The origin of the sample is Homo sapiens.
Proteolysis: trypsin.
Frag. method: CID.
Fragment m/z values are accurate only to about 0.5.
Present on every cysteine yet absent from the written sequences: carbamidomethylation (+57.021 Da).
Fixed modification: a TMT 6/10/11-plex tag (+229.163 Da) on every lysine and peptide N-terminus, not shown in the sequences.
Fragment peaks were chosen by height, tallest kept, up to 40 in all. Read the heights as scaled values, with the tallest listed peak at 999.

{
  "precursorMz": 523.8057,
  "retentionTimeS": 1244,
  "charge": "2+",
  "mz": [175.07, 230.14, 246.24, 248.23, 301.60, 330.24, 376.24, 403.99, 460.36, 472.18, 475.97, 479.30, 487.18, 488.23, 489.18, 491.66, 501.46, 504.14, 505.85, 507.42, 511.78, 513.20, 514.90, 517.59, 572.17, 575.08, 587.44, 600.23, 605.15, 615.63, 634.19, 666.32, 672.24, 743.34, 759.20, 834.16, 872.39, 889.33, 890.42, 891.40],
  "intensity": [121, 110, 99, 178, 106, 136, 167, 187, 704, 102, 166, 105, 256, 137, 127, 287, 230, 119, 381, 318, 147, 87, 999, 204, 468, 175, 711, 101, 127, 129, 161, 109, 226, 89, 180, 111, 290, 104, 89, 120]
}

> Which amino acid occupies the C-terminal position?
The residue is arginine (R).

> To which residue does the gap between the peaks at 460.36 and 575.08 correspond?
A difference of 114.72 is observed; it matches aspartate (D), residue mass 115.03.

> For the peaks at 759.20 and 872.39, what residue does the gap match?
For a gap of 113.19, the match is leucine or isoleucine (L/I), with residue mass 113.08.

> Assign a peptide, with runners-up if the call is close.
1. ELDTAIR	strong

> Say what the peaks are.
y1 = 175.07, y4 = 460.36, y5 = 575.08, b2 = 472.18, b3 = 587.44, b5 = 759.20, b6 = 872.39, precursor-H2O++ = 514.90

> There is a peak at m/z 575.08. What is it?
Peak at m/z 575.08, assigned y5: the last 5 residues (DTAIR), charge 1+.